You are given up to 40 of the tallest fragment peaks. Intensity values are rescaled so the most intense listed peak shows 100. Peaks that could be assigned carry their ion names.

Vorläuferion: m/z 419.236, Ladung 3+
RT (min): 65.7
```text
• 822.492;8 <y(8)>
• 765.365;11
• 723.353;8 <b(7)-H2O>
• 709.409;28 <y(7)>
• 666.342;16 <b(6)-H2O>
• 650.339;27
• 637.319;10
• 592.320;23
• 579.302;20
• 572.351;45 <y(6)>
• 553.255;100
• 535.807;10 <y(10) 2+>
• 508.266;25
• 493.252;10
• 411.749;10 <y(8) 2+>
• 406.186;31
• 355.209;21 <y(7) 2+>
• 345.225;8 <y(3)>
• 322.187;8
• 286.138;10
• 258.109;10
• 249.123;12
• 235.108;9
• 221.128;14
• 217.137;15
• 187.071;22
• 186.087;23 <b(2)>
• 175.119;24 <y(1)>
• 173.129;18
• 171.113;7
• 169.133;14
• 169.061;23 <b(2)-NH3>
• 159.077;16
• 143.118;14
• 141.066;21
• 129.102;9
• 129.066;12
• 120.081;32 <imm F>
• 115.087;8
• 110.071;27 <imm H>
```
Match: GQTFLHGGLGIR
Confidence: 0.99
Formula: C56H90N18O15 | Backbone bonds with an ion: 6 of 11
Another precursor seems to contribute: ADAAWFR, 2+, precursor 418.71. Ions: 187.071: b(2); 258.109: b(3); 322.187: y(2); 508.266: y(3); 579.302: y(4); 650.339: y(5); 765.365: y(6)

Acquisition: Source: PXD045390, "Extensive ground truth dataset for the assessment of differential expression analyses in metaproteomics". The digesting enzyme was trypsin. Mass spectrometer Orbitrap Exploris 480, fragmentation HCD.